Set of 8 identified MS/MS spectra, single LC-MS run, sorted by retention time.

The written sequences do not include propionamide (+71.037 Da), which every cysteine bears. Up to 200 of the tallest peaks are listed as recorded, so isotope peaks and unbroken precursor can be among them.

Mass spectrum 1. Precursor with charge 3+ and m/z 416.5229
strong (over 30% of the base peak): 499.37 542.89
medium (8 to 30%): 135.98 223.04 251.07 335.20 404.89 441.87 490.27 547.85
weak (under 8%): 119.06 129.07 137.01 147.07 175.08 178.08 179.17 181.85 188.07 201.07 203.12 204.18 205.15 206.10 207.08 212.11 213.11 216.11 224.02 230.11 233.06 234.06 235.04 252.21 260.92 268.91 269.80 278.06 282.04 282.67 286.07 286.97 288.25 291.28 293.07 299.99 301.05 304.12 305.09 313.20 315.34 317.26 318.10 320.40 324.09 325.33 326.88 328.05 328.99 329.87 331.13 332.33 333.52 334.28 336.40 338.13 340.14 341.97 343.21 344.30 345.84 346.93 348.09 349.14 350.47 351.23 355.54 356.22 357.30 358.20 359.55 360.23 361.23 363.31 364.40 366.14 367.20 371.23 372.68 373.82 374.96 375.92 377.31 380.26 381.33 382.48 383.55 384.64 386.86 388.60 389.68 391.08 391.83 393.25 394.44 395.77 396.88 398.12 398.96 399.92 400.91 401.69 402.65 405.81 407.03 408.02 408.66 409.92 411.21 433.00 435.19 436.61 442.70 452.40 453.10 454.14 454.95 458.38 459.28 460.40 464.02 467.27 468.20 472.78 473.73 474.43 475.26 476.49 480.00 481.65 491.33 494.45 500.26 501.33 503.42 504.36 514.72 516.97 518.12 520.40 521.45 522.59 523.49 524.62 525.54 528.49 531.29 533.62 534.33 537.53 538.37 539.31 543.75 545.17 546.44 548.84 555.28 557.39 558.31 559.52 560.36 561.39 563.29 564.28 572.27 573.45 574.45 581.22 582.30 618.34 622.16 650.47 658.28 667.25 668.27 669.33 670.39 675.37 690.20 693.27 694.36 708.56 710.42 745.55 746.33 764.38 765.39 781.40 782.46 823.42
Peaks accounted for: y8^2+ 499.37 | y9^2+ 542.89 | y7^2+ 441.87 | imm. Y 135.98 | b2 251.07 | a2 223.04 | y8-H2O^2+ 490.27 | y3 467.27 | y4 538.37 | b3 366.14 | y2 304.12 | y5 667.25 | b7^2+ 391.08 | y6^2+ 398.12 | y1 175.08 | b3-H2O 348.09 | y3 M+1 468.20 | y4 M+1 539.31 | b3 M+1 367.20 | y5 M+1 668.27
Best match: YSDSKEAYER
P(correct): 99%
Calculated mass: 1246.5466 Da

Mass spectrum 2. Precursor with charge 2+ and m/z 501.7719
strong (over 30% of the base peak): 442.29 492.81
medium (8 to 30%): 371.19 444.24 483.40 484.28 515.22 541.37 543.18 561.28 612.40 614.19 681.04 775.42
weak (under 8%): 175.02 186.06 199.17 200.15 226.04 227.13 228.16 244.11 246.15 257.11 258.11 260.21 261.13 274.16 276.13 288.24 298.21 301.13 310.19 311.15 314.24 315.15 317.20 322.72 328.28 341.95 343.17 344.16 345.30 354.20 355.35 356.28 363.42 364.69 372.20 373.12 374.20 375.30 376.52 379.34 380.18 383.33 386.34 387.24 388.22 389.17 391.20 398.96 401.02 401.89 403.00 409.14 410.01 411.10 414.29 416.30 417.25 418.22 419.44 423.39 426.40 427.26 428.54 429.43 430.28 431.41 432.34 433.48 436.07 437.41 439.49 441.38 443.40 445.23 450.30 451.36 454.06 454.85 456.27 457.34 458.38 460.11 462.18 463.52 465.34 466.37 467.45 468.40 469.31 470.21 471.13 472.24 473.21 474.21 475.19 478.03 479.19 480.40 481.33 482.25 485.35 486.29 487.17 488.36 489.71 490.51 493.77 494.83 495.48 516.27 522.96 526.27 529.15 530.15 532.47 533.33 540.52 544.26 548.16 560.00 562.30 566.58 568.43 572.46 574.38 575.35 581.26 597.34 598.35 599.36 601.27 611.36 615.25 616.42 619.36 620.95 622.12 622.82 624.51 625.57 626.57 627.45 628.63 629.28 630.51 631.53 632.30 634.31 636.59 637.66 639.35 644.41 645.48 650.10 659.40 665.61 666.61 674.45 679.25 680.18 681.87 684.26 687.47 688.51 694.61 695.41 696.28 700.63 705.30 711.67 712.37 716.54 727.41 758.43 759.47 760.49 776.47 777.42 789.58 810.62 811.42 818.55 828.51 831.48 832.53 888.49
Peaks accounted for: parent-H2O^2+ 492.81 | y4 442.29 | b5-H2O 543.18 | y3 371.19 | y5 541.37 | b4-H2O 444.24 | b6-H2O 614.19 | y6 612.40 | b5 561.28 | y7 759.47 | b4 462.18 | b7-NH3 712.37 | y2 274.16 | b3-H2O 373.12 | b3 391.20 | y4 M+1 443.40 | y1 175.02 | b8-NH3 811.42 | b6 632.30 | b2 244.11 | b6-H2O M+1 615.25 | y3 M+1 372.20 | y7 M+1 760.49 | b5 M+1 562.30 | b3-H2O M+1 374.20
Best match: ENFAVAPVR
P(correct): 99%
Calculated mass: 1001.5294 Da

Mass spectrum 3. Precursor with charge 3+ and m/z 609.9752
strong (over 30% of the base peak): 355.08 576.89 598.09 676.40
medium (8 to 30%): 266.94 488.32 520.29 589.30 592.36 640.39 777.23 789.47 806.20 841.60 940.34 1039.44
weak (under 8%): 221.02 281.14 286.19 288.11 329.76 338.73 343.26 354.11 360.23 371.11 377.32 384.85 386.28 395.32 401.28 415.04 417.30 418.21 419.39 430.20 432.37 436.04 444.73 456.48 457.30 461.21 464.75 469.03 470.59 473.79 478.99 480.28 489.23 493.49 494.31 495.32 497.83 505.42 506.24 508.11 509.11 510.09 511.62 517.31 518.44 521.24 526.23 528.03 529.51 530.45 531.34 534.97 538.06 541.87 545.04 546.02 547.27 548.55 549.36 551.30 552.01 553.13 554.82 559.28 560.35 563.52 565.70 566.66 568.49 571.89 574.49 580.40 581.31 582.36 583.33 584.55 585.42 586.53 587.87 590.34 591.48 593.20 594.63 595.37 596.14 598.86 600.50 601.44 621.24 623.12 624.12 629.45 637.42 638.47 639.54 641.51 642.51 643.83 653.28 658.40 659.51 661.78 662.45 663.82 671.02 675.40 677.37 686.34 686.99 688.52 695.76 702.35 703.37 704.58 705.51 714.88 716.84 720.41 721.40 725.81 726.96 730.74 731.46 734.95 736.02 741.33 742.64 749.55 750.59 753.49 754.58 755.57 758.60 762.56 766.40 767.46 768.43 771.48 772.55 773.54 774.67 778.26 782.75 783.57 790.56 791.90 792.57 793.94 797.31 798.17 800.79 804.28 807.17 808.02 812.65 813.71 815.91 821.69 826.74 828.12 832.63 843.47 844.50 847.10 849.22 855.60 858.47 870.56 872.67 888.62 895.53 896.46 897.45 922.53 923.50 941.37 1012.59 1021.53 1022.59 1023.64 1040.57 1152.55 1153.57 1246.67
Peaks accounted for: y6 676.40 | b10^2+ 576.89 | b9^2+ 520.29 | b9 1039.44 | y7 789.47 | b8 940.34 | y5 589.30 | b15^2+ 841.60 | b7 777.23 | y4 488.32 | b9 M+1 1040.57 | y6 M+1 677.37 | b6 720.41 | b8 M+1 941.37 | y7-H2O 771.48 | y5 M+1 590.34 | y3 360.23 | y7 M+1 790.56 | y8^2+ 444.73 | y4 M+1 489.23 | y8 888.62 | b10 1152.55 | y7-H2O M+1 772.55 | b6 M+1 721.40 | b10 M+1 1153.57 | b7 M+1 778.26
Best match: LNDDYVGYVLSTQNVK
P(correct): 99%
Calculated mass: 1826.9050 Da

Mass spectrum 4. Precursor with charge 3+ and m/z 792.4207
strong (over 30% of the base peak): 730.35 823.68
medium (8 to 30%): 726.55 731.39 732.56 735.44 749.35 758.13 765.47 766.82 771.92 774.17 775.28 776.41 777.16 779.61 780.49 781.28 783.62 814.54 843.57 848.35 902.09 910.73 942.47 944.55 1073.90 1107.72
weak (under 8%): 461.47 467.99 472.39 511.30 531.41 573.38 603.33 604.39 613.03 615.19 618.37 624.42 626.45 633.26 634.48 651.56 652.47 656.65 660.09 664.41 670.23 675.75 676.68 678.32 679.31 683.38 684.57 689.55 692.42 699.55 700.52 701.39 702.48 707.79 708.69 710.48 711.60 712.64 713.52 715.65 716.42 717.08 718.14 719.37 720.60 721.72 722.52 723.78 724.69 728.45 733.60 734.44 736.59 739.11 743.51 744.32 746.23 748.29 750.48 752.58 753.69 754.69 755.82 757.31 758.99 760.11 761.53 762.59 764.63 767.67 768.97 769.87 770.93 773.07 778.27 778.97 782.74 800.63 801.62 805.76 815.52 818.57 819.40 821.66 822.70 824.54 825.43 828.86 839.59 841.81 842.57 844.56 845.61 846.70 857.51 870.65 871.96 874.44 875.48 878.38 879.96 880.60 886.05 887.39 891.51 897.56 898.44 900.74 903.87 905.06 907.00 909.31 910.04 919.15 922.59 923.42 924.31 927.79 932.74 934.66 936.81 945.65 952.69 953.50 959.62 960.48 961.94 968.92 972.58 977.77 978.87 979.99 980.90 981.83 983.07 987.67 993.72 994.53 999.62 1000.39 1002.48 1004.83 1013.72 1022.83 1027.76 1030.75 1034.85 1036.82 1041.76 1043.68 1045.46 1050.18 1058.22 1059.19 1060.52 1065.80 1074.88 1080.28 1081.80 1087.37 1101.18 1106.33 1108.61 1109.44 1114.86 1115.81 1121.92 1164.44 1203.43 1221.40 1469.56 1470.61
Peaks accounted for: y7 730.35 | b15^2+ 823.68 | y8 843.57 | b14^2+ or y14^2+ 766.82 | y9 944.55 | y17^2+ 902.09 | b14-H2O^2+ or y14-NH3^2+ 758.13 | y9 M+1 945.65 | b5 573.38 | b4 472.39
Best match: KIMVTSALEVMDLTLPETANAK
P(correct): 90%
Calculated mass: 2374.2488 Da

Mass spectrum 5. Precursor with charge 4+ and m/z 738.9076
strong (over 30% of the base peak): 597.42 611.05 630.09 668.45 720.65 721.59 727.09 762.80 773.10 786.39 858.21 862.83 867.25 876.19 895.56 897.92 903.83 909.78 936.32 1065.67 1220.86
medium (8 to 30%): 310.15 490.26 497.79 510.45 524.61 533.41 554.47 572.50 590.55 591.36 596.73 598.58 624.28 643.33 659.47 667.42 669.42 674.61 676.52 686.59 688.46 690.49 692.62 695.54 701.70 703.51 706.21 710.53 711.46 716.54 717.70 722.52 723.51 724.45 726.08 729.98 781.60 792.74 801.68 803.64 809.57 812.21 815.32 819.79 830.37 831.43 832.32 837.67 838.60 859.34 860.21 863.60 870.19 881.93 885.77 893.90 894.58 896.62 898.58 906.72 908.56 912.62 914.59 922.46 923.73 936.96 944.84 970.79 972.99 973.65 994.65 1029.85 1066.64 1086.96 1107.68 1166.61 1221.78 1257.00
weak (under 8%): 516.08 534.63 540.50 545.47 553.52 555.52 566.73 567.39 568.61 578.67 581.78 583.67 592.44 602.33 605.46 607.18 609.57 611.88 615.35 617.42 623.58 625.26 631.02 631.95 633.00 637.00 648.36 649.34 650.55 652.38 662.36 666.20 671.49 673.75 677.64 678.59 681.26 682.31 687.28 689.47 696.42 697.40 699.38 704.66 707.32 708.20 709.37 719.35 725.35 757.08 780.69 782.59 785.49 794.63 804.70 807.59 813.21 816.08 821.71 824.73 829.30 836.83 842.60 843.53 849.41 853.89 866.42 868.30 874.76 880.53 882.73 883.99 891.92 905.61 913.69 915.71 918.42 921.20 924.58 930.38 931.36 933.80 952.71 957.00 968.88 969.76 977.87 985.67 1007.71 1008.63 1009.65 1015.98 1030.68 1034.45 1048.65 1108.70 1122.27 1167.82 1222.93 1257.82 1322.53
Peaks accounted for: b11^2+ 611.05 | y17^2+ 867.25 | y26^3+ 909.78 | y6 668.45 | y10 1065.67 | b14^2+ 773.10 | y5 597.42 | b11 1220.86 | y8 895.56 | b10^2+ 554.47 | y10 M+1 1066.64 | b13^2+ 716.54 | b20^2+ 1029.85 | b10 1107.68 | y7 781.60 | b15^2+ 801.68 | y11 1166.61 | b11 M+1 1221.78 | b9 994.65 | b21^2+ 1086.96 | b12^2+ 659.47 | y4 510.45 | y5 M+1 598.58 | y6 M+1 669.42 | b18^2+ 944.84 | y8 M+1 896.62 | y18^2+ 923.73 | y2 310.15 | y7 M+1 782.59 | b10 M+1 1108.70
Best match: IIAQERPDALLPNLGGQTGLNLASSLYK
P(correct): 99%
Calculated mass: 2951.6080 Da

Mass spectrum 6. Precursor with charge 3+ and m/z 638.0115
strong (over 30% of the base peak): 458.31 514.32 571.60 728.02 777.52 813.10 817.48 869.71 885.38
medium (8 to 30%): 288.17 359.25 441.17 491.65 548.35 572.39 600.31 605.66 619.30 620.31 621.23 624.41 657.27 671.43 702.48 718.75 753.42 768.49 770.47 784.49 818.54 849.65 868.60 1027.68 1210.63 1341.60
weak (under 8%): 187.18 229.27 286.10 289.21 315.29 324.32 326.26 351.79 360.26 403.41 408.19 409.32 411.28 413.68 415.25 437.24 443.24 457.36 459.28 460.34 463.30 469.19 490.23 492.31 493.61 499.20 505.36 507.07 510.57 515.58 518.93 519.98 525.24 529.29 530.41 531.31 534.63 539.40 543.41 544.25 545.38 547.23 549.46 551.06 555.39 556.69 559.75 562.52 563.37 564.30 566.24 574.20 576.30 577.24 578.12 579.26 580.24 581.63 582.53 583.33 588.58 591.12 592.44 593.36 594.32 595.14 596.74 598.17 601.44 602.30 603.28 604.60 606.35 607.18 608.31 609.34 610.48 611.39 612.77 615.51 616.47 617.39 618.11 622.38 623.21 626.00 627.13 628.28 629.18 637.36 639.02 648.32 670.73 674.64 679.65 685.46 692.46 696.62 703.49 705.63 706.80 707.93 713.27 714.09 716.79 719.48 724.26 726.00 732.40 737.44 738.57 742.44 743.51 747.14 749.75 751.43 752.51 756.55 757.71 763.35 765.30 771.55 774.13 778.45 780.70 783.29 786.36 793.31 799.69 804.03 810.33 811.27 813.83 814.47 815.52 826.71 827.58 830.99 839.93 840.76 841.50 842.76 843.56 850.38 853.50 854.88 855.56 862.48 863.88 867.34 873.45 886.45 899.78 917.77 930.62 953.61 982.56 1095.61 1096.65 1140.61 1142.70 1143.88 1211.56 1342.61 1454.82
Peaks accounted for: b14^2+ 728.02 | b15^2+ 777.52 | b16^2+ 813.10 | y9^2+ 514.32 | y4 458.31 | y7 817.48 | b9 885.38 | y5 or y10^2+ 571.60 | b17^2+ 869.71 | y3 359.25 | y11-H2O^2+ 619.30 | b10^2+ 491.65 | b13^2+ 671.43 | b12 1210.63 | y16^2+ 849.65 | b8 770.47 | y2 288.17 | y6 702.48 | y9 1027.68 | b13 1341.60 | b6 600.31 | b7 657.27 | y7 M+1 818.54 | b12^2+ 605.66 | b8-NH3 753.42 | b15-H2O^2+ 768.49 | b11^2+ 548.35 | b9 M+1 886.45 | y4 M+1 459.28 | b12 M+1 1211.56 | b8 M+1 771.55 | b11 1095.61 | b13 M+1 1342.61 | b10 982.56 | b5 529.29 | y6 M+1 703.49 | b14 1454.82 | y10 1142.70 | y8 930.62 | a2 187.18 | b11 M+1 1096.65 | y10 M+1 1143.88 | y3 M+1 360.26 | b4 415.25
Best match: TLAENAGLDPIDMLVALR
P(correct): 99%
Calculated mass: 1911.0135 Da

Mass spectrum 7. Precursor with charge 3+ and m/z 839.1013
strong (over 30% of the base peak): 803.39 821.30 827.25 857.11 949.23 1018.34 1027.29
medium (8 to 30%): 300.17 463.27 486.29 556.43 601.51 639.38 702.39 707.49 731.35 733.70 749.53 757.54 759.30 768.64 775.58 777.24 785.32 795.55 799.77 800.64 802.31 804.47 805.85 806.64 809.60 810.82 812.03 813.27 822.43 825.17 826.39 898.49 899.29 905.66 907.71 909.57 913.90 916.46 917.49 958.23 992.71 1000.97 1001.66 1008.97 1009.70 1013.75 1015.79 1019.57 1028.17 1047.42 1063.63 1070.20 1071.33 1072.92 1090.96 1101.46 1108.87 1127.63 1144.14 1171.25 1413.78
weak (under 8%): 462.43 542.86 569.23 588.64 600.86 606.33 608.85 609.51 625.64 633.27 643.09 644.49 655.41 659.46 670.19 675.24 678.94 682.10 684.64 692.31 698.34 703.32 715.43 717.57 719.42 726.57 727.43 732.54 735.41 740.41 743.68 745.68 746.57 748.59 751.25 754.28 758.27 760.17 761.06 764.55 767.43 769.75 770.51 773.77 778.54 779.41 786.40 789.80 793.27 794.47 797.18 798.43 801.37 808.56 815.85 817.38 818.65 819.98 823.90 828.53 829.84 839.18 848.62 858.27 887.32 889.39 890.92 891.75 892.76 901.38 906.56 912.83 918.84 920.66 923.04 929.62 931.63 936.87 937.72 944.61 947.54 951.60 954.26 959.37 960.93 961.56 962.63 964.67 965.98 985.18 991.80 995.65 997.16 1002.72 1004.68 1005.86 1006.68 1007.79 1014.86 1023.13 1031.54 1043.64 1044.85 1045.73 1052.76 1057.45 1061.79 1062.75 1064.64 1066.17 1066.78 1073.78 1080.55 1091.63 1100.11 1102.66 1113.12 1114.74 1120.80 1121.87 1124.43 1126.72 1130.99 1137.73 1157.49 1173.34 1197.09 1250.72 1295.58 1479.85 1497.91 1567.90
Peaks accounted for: y18^2+ 1027.29 | y7 803.39 | b15^2+ 857.11 | b17-H2O^2+ 949.23 | b16^2+ 907.71 | y14^2+ 805.85 | y8 916.46 | b18^2+ 1015.79 | b4 463.27 | b21^2+ 1171.25 | y6 702.39 | y13^2+ 749.53 | y19^2+ 1108.87 | b13^2+ 707.49 | b13 1413.78 | y8 M+1 917.49 | y8-H2O or b16-H2O^2+ 898.49 | y7 M+1 804.47 | b14^2+ 800.64 | b17^2+ 958.23 | y4 486.29 | b3 300.17 | y20^2+ 1144.14 | b6 659.46 | y6 M+1 703.32
Best match: DIAYPVM[+15.9949]VLPINAWLTTDDPVR
P(correct): 99%
Calculated mass: 2514.2828 Da

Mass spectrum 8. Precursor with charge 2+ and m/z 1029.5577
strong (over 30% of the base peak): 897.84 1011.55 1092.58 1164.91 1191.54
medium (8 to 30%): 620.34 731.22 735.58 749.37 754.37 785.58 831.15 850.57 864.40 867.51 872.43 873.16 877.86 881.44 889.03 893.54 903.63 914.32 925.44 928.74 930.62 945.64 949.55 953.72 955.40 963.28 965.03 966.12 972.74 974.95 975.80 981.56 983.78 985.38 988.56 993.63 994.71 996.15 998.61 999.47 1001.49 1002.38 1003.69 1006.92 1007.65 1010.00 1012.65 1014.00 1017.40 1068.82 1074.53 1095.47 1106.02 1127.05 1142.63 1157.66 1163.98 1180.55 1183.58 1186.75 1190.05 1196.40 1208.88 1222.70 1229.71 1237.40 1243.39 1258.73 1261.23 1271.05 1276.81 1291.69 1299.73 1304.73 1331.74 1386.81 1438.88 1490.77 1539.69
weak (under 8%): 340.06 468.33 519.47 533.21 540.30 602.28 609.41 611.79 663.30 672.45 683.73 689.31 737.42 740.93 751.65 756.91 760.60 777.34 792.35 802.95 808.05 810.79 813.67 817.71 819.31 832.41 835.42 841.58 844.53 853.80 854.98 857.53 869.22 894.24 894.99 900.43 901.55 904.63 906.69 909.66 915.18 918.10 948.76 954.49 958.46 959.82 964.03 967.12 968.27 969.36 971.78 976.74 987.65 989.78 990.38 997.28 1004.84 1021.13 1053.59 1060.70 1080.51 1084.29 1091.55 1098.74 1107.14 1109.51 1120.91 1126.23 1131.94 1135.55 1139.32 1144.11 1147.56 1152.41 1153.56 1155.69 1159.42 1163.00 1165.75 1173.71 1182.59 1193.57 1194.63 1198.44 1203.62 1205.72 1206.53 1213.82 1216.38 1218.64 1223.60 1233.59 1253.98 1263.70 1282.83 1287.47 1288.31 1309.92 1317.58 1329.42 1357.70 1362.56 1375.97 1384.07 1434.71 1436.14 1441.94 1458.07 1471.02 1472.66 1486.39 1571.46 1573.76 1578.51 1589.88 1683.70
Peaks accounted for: y11 1191.54 | y10 1092.58 | y8 or b9-NH3 850.57 | y6 620.34 | b9 867.51 | y12 1304.73 | b11 1095.47 | y7 749.37 | y14 1490.77 | b15 1539.69 | b10-NH3 949.55 | y10-H2O 1074.53 | b12 1208.88 | b8 754.37 | b13-H2O 1291.69 | b14 1438.88 | y15 1589.88 | y8-H2O 832.41 | b8-NH3 737.42 | y13-H2O 1357.70 | a6 540.30 | y6-H2O 602.28
Best match: VAANLVDAIVELTETGSSLR
P(correct): 99%
Calculated mass: 2057.1004 Da

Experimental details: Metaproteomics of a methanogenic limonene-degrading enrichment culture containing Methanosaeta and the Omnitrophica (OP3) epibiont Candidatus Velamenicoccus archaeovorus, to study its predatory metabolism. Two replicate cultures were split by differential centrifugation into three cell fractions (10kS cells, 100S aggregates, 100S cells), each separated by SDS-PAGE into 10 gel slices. Recorded for this sample: run type: fraction series; organism: Methanosaeta and Candidatus Velamenicoccus archaeovorus (enrichment culture); material: cells; medium: methanogenic medium with limonene as carbon source; fraction: gel slice 02. The peptides result from digestion with trypsin. Note that the data were acquired on LTQ Orbitrap Velos with CID fragmentation. Fragment m/z values are accurate only to about 0.5.